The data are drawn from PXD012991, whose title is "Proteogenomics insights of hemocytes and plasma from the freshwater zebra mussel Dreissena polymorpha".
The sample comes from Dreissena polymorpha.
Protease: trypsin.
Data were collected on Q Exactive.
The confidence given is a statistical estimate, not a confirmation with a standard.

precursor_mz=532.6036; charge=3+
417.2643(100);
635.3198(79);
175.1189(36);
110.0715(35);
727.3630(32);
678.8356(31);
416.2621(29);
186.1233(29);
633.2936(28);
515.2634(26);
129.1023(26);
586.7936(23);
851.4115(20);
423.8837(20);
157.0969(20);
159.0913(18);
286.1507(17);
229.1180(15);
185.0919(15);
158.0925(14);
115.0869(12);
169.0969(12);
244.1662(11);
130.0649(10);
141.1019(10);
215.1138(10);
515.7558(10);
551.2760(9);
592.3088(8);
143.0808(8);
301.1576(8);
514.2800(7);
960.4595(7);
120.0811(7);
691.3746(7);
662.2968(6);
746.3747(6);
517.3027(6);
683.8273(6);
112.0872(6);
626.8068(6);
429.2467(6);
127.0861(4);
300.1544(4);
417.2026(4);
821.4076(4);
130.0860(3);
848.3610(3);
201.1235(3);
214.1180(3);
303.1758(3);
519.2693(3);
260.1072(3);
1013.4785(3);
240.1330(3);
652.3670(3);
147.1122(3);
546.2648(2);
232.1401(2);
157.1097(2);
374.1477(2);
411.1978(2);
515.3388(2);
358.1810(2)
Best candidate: AAPSPAAPREEGTWR
Match probability: 99%
PTMs: none
Molecular formula: C69H106N22O22
Theoretical neutral mass: 1594.7852 Da
Precursor mass error: +2.4 ppm
Intensity explained: 35%
From protein: Eukaryotic translation initiation factor 3 subunit A (DPMN_164992, A0A9D4EW33)
Protein positions: 892-906
Observed mass: 1594.789 Da
Order not fixed by the main ion series: P8-E11, G12-W14
Assignments: 175.1189 y1+, 519.2693 y4+, 515.7558 y8++, 551.2760 y9++, 586.7936 y10++, 635.3198 y11++, 678.8356 y12++, 727.3630 y13++, 143.0808 b2+, 240.1330 b3+, 157.1097 y1-H2O+, 158.0925 y1-NH3+, 1013.4785 y8-NH3+, 626.8068 y11-NH3++, 115.0869 a2+, 112.0872 imm. R-NH3, 159.0913 imm. W